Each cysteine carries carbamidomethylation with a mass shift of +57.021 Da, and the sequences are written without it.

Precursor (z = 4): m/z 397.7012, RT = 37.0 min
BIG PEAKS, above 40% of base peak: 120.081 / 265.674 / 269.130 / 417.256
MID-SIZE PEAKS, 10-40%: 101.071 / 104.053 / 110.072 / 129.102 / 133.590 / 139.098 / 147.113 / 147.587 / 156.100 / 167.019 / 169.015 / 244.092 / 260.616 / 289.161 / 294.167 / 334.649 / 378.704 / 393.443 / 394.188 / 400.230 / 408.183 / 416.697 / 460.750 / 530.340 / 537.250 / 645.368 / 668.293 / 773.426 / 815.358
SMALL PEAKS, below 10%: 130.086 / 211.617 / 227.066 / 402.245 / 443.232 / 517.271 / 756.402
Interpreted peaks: y1+ +K at 147.11, y3+ +NR at 417.26, y4+ +L at 530.34, y4++ at 265.67, y5+ +D at 645.37, y6+ +Q at 773.43, y7++ +F at 460.75, b2+ +RH at 294.17, b2++ at 147.59, b3++ +Q at 211.62, b4+ +D at 537.25, b4++ at 269.13, b5+ +M at 668.29, b5++ at 334.65, b6+ +F at 815.36, b6++ at 408.18, y1-H2O+ at 129.10, y1-NH3+ at 130.09, y3-NH3+ at 400.23, y6-NH3+ at 756.40, y6-NH3++ at 378.70, b4-NH3++ at 260.62, prec-NH3++++ at 393.44, int(QD) at 244.09, Q immonium at 101.07, M immonium at 104.05, H immonium at 110.07, F immonium at 120.08
Peptide call: RHQDMFQDLNRK (confidence 0.99)
PTMs: none
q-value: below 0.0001
Order not shown by the fragments: R1-H2, N10-R11

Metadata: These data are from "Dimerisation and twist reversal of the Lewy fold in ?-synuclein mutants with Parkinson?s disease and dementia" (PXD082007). Biological source: Homo sapiens. Recorded for this sample: material: brain; extract: sarkosyl-insoluble fraction; clinical group: Parkinson's disease; method: label-free LC-MS/MS, Q Exactive Plus. The digestion used trypsin. Fragment ions were generated by HCD.